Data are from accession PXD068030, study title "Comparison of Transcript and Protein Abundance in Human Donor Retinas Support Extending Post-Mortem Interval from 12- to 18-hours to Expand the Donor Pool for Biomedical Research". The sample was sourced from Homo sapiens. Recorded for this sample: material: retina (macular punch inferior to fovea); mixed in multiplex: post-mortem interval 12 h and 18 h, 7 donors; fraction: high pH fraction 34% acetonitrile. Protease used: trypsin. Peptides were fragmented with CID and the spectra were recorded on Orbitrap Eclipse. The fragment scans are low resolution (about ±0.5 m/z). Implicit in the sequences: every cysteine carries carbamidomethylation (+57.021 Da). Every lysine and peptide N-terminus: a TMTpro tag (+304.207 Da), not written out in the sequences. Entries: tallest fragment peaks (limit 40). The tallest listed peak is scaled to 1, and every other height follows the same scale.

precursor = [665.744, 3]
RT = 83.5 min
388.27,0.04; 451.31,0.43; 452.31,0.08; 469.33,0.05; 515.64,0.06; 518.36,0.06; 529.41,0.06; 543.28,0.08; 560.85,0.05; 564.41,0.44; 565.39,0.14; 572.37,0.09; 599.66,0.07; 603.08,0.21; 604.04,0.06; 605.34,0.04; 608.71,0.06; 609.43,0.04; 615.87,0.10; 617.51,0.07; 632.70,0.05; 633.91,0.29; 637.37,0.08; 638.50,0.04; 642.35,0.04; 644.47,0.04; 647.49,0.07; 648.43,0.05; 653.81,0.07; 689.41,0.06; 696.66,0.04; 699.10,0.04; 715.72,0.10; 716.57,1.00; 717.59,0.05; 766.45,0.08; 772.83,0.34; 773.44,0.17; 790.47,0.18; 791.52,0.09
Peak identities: y1 +K (451.31), y2 +L (564.41), b4 (689.41), b5 +T (790.47), b9²⁺ (603.08), b11²⁺ +QV (716.57), b12²⁺ +L (772.83), b3-H2O (572.37), y1 13C (452.31), y2 13C (565.39)
ID: PTSVTPGLFQVLK
Match confidence: near certain
Next best: none close
Explained intensity: 58%
Cleavages seen: 5 of 12